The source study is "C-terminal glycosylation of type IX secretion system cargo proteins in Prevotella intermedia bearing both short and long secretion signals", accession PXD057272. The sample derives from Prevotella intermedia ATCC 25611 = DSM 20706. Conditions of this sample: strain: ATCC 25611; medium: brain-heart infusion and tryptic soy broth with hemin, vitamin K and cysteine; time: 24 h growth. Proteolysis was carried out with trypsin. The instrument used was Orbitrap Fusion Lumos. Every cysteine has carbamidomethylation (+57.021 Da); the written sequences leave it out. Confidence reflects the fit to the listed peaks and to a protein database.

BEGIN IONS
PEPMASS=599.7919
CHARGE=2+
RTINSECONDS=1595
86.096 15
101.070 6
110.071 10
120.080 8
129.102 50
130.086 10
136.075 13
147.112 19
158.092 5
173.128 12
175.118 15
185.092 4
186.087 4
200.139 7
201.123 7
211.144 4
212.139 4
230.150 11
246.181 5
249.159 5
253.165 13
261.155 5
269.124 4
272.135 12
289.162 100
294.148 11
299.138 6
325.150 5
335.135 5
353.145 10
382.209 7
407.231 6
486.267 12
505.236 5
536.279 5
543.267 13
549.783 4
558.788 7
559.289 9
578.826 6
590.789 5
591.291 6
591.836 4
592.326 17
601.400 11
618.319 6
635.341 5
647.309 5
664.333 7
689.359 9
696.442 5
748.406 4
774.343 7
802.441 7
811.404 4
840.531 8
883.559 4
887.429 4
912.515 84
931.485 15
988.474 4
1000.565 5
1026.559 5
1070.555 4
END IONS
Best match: QGTTFQEIM[Oxidation]K
Certainty: 0.99
Modifications: oxidation on M9
Monoisotopic mass: 1197.5700 Da
Intensity explained: 28%
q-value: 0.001
Neutral mass: 1197.569 Da
Residues the ladder does not order: Q1-G2
Ions assigned: immonium L/I (86.096) | a1+ (101.070) | immonium F (120.080) | y1-H2O+ (129.102) | y1-NH3+ (130.086) | y1+ (147.112) | a2+ (158.092) | b2+ (186.087) | y2-CH4SO+ (230.150) | b3-H2O+ (269.124) | y2+ (294.148) | y3+ (407.231) | y4+ (536.279) | prec-H2O++ (590.789) | prec-H2O++ iso1 (591.291) | y5-NH3+ (647.309) | y5+ (664.333) | b7-H2O+ (774.343) | y6+ (811.404) | b8-H2O+ (887.429) | b9-CH4SO+ (988.474)